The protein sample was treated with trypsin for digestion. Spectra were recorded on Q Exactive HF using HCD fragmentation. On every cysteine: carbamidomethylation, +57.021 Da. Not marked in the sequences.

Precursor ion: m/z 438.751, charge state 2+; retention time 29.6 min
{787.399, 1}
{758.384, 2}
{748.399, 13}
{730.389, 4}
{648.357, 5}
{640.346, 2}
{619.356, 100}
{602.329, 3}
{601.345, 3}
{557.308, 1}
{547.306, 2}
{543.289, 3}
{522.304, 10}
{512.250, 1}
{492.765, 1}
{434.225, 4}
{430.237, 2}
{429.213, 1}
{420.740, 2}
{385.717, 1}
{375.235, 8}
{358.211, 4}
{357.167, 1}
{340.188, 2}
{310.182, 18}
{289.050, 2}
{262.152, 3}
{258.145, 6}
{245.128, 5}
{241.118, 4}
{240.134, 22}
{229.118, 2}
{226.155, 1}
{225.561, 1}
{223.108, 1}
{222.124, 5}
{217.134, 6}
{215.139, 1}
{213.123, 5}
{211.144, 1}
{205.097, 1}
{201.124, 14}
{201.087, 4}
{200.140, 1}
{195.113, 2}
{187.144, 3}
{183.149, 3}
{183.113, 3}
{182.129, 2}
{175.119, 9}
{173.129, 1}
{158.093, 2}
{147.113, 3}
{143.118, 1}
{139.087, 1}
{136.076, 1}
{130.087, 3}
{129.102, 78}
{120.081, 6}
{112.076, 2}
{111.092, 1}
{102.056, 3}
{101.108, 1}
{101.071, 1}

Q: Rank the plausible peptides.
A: KEPFLSR
Probability correct: 0.99

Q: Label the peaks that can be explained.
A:
mz,ion
175.119,y1
262.152,y2
375.235,y3
522.304,y4
619.356,y5
310.182,y5^2+
748.399,y6
258.145,b2
158.093,y1-NH3
245.128,y2-NH3
358.211,y3-NH3
601.345,y5-H2O
602.329,y5-NH3
730.389,y6-H2O
240.134,b2-H2O
241.118,b2-NH3
101.108,a1
430.237,parent-NH3^2+
173.129,internal LS-CO
183.113,internal LS-H2O
201.124,internal LS
102.056,immonium E
120.081,immonium F

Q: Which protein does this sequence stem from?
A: Glutathione S-transferase F2 (GSTF2, P46422, Arabidopsis thaliana), residues 43 to 49; it is shared, with other genes numbering 6.

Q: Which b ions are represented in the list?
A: b2.

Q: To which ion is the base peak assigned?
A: The peak at m/z 619.356 belongs to y5, i.e. the last 5 residues (PFLSR), charge 1+.